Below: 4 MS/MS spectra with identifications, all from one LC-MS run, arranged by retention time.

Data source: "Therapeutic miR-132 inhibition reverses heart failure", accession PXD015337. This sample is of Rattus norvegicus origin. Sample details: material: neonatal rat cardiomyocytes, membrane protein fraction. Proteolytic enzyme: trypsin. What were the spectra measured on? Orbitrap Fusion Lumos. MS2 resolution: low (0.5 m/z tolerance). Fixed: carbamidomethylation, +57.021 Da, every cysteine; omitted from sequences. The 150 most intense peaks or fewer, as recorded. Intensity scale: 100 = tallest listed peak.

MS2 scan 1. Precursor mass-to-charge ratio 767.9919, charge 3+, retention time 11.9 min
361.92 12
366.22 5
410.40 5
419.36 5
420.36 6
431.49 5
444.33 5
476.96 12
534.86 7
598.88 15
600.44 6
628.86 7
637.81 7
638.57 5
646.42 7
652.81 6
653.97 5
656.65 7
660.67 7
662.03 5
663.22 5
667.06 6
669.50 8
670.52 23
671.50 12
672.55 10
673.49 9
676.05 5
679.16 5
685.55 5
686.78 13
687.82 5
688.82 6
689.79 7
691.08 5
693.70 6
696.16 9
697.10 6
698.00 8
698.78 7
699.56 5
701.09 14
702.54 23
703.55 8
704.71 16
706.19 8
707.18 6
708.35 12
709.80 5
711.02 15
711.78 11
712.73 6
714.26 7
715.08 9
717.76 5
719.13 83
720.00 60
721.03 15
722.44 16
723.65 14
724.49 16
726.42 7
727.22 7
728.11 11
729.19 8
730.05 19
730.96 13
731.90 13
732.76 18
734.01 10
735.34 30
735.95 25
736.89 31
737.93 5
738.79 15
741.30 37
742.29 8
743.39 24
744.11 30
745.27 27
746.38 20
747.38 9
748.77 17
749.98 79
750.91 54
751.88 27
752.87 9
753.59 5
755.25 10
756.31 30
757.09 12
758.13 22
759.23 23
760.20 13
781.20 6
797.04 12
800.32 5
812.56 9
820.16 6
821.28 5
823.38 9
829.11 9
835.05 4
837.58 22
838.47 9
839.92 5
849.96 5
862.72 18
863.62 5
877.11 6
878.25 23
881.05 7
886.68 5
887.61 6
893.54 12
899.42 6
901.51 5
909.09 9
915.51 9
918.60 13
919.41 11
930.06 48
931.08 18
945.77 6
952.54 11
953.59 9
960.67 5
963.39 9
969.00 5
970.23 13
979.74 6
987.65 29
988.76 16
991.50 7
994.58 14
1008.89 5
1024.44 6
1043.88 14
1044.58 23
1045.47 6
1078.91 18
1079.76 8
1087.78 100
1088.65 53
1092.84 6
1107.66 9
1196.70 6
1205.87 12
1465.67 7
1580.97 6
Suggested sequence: KSLDSDESEDEDDDYQQKR
How sure: high
Other possibilities: none
Explained peaks:
1087.78 → y18^2
930.06 → y15^2
987.65 → y16^2
837.58 → y6
724.49 → b13-H2O^2
722.44 → y5
598.88 → y9^2
1043.88 → y17^2
476.96 → y7^2
361.92 → y5^2
952.54 → y7
829.11 → y13^2
838.47 → y6+i
646.42 → b6
1465.67 → b13
444.33 → b4

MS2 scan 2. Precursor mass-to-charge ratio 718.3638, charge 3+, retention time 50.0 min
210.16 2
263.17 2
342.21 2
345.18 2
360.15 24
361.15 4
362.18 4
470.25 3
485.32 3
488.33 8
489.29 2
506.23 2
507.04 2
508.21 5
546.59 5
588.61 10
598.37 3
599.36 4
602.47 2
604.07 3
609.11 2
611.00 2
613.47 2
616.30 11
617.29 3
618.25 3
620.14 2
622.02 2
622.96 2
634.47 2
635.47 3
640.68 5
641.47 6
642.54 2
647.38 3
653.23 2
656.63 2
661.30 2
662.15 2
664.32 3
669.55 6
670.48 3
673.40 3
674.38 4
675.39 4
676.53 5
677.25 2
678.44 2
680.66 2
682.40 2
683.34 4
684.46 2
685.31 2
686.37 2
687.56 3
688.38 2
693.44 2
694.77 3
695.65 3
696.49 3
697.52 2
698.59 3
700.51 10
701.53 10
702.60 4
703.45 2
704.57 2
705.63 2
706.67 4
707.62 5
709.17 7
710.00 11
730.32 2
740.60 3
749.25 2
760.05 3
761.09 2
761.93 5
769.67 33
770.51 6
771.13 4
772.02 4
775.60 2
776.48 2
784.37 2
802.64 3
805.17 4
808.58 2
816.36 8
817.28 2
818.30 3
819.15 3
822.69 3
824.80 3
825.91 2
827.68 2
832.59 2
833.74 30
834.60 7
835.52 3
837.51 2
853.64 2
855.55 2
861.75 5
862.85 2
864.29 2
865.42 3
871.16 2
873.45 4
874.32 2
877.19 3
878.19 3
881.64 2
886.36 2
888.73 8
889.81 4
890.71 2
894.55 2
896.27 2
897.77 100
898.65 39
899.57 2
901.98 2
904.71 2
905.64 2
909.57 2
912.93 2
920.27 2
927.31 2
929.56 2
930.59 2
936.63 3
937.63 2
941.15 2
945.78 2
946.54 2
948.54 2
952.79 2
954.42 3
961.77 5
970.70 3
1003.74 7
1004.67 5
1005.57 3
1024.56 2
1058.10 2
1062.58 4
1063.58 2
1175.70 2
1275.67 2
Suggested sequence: KFLDGIYVSEKGTVQQPDE
How sure: fairly high
Other possibilities: none
Explained peaks:
897.77 → b16^2
769.67 → b14^2
833.74 → b15^2
360.15 → y3
616.30 → y5
488.33 → y4
888.73 → b16-H2O^2
816.36 → y7
873.45 → y8
674.38 → b6
361.15 → y3+i
617.29 → y5+i
936.63 → b8
489.29 → y4+i
874.32 → y8+i
817.28 → y7+i

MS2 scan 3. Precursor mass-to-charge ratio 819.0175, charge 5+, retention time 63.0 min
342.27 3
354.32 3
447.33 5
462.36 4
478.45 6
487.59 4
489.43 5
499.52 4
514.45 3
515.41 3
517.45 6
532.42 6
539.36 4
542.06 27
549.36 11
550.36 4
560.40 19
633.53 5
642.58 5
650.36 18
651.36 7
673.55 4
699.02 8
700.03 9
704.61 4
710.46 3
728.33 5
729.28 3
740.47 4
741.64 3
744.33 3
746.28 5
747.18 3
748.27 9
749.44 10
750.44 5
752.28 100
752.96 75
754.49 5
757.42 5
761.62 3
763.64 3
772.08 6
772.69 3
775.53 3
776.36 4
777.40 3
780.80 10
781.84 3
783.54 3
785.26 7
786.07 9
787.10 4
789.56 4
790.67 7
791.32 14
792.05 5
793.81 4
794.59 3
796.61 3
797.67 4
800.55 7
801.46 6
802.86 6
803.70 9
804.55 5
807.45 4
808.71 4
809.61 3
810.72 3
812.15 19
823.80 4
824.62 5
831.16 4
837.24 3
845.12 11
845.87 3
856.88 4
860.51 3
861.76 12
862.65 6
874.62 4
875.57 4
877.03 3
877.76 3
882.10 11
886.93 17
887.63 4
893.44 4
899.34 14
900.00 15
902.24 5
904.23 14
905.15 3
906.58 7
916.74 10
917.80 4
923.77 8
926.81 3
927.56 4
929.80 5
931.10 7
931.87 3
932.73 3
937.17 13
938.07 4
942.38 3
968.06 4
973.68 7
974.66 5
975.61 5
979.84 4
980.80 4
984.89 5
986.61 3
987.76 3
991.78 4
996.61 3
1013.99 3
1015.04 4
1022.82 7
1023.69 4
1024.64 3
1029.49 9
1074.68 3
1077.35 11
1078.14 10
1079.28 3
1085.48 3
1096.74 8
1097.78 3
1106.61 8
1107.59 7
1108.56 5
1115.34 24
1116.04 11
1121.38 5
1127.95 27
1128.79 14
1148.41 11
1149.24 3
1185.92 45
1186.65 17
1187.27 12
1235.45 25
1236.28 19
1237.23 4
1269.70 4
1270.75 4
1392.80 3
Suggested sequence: GVDVVVGGHTNTFLYTGNPPSKEVPAGKYPFIVTSDDGR
How sure: fairly high
Other possibilities: none
Explained peaks:
1185.92 → b23^2
812.15 → y15^2
650.36 → y6
937.17 → y26^3
861.76 → y16^2
549.36 → y5
1077.35 → b31^3
916.74 → b18^2
749.44 → y7
699.02 → b14^2
1106.61 → y10
1107.59 → y10+i
651.36 → y6+i
750.44 → y7+i
1269.70 → y11
550.36 → y5+i

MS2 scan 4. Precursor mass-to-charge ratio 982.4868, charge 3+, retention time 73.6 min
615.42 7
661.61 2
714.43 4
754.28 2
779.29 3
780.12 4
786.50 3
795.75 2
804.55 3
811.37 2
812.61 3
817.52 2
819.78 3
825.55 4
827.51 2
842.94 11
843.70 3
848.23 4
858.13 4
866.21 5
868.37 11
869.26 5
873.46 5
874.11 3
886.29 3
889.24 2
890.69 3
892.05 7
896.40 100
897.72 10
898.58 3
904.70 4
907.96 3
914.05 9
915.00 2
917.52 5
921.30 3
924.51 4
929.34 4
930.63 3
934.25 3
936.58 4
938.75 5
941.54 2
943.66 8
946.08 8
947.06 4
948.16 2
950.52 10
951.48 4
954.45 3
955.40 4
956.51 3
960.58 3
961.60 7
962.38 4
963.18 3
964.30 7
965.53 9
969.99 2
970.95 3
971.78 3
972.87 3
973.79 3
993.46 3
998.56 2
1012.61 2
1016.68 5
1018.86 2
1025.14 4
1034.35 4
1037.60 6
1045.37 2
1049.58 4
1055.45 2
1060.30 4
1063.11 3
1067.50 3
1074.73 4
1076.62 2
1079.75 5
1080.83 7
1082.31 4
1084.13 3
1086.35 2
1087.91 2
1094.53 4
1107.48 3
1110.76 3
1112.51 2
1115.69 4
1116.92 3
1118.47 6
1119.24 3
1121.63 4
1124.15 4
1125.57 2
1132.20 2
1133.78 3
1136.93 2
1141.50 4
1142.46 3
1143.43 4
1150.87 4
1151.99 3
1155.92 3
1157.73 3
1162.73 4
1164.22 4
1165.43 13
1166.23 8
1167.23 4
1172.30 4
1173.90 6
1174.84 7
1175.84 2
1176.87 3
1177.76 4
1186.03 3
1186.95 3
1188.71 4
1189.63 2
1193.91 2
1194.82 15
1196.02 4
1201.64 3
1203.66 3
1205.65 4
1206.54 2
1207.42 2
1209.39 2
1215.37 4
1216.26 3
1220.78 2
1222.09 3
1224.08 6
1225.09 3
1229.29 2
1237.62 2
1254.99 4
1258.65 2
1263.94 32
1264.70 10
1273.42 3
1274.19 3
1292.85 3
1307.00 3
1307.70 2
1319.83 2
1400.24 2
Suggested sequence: VVGEFKDALRNSGGDGLGQMSLEFYQK
How sure: fairly high
Other possibilities: none
Explained peaks:
896.40 → y7-H2O
897.72 → y24^3
1115.69 → b10